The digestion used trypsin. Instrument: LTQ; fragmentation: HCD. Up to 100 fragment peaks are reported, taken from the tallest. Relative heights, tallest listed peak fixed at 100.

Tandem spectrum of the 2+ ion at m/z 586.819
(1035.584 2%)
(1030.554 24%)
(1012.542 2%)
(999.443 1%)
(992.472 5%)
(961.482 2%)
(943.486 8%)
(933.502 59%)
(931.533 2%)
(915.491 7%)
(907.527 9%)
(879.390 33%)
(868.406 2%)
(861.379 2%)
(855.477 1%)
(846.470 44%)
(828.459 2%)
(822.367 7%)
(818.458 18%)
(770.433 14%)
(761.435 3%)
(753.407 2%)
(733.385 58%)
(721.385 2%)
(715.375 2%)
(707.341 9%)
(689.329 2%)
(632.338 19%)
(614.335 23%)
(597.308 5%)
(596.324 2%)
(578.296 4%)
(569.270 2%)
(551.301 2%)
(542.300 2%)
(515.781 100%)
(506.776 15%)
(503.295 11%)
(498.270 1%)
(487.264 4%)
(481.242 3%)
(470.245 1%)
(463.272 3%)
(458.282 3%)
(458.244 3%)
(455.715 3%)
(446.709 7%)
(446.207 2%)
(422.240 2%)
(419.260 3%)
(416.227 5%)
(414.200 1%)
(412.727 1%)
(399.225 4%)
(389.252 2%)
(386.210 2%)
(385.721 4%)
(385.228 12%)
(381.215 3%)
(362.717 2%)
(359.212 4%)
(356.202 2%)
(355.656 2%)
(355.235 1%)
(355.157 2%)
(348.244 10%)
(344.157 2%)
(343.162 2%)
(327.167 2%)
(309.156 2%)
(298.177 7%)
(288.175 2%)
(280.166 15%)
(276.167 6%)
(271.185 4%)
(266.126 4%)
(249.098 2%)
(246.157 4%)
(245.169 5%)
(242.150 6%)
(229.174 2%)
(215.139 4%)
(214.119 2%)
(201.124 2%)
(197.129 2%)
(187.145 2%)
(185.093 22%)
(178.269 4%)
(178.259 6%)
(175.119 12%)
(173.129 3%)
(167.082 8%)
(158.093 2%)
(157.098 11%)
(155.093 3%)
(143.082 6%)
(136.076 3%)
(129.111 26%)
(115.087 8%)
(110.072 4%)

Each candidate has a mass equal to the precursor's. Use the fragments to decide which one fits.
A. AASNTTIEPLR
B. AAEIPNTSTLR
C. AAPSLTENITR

C, namely AAPSLTENITR. The matched b and y ions number 6 for A, 6 for B and 13 for C.

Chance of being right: 0.99
Fragment assignments: 515.781 y9++; 933.502 y8; 733.385 y6; 846.470 y7; 1030.554 y9; 185.093 PS internal; 632.338 y5; 280.166 PSL-H2O internal; 506.776 y9-H2O++; 175.119 y1; 503.295 y4; 157.098 PS-CO internal; 115.087 a2; 167.082 PS-H2O internal; 915.491 y8-H2O; 298.177 PSL internal; 143.082 b2; 276.167 y2; 399.225 PSLT internal; 215.139 LT internal; 173.129 SL-CO internal; 551.301 y10++; 309.156 b4-H2O; 422.240 b5-H2O; 389.252 y3; 828.459 y7-H2O; 158.093 y1-NH3; 187.145 LT-CO internal; 1012.542 y9-H2O; 197.129 LT-H2O internal; 327.167 b4; 201.124 SL internal; 715.375 y6-H2O; 542.300 y10-H2O++